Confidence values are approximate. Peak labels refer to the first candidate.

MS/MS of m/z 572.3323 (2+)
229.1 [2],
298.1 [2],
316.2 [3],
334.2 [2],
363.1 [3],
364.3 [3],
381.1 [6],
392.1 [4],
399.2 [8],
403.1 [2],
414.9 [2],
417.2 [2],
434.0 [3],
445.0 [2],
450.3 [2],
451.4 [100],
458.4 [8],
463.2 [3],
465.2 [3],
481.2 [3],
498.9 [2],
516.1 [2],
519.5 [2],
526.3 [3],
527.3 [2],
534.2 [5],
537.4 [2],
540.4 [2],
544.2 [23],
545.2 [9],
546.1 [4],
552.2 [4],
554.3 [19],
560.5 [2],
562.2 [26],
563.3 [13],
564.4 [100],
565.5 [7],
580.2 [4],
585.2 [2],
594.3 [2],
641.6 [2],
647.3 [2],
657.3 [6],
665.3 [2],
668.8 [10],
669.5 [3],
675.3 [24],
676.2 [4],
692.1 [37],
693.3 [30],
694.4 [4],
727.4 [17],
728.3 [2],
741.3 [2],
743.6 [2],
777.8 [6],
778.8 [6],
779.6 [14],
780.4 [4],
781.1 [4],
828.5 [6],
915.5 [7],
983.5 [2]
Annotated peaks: y1 +K[TMTpro] = 451.4, y2 +I = 564.4, y3 +Y = 727.4, y4 +T = 828.5, y5 +S = 915.5, y5++ = 458.4, b2 +EV = 229.1, b3 +S = 316.2, b4 +T = 417.2, b5 +Y = 580.2, b3-H2O = 298.1, b4-H2O = 399.2, b5-H2O = 562.2, b6-H2O = 675.3, a5 = 552.2, y2 iso1 = 565.5, b6-H2O iso1 = 676.2, y3 iso1 = 728.3
Top candidate: EVSTYIK[TMTpro]
Confidence in the match: 98%
Could also be: n/a
Molecular formula: C46[13C]7H87N9[15N]2O16
Theoretical neutral mass: 1142.6508 Da
Error: -0.6 ppm
Share of listed intensity explained: 55%
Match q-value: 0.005

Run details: Sample organism: Homo sapiens. Sample conditions: strain: HEK293; material: streptavidin pulldown of cell lysate; extract: biotinylated proteins (BASU proximity labelling, streptavidin enrichment); mixed conditions: ZIKV sfRNA-BoxB or control RNA motif, Zika virus or mock infection. Peptides were produced with trypsin as the protease. The mass spectrometer used was Q Exactive HF, with CID as the fragmentation method. Expect fragment mass errors of up to 0.5 m/z.